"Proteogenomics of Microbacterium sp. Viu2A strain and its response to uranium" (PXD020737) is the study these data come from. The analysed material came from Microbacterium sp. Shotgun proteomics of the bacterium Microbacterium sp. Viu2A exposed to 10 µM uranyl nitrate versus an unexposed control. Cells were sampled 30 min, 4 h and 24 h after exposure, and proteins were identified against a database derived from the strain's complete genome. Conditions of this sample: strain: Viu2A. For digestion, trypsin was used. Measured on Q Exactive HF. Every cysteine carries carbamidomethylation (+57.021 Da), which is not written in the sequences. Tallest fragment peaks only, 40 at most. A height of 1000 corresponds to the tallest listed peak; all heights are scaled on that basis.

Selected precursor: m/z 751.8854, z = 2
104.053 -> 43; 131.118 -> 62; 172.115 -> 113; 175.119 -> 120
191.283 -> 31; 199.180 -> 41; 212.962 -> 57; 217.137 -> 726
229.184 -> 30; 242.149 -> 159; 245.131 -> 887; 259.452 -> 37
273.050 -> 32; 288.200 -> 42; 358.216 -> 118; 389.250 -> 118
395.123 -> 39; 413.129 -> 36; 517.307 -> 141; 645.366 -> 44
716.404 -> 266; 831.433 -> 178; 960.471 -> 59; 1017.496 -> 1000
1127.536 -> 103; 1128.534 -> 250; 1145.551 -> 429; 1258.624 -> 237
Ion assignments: 175.119 y1 +R | 288.200 y2 +I | 389.250 y3 +T | 517.307 y4 +Q | 645.366 y5 +Q | 716.404 y6 +A | 831.433 y7 +D | 960.471 y8 +E | 1017.496 y9 +G | 1145.551 y10 +Q | 1258.624 y11 +I | 245.131 b2 +ML | 358.216 b3 +I | 1127.536 y10-H2O | 1128.534 y10-NH3 | 217.137 a2 | 242.149 int IQ | 104.053 imm(M)
Leading candidate: MLIQGEDAQQTIR
Estimated confidence: 0.99
Mods: none
Molecular formula: C62H107N19O22S
Theoretical neutral mass: 1501.7559 Da
Precursor mass error: +0.2 ppm
Share of listed intensity explained: 91%
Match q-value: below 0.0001
Residues the ladder does not order: M1-L2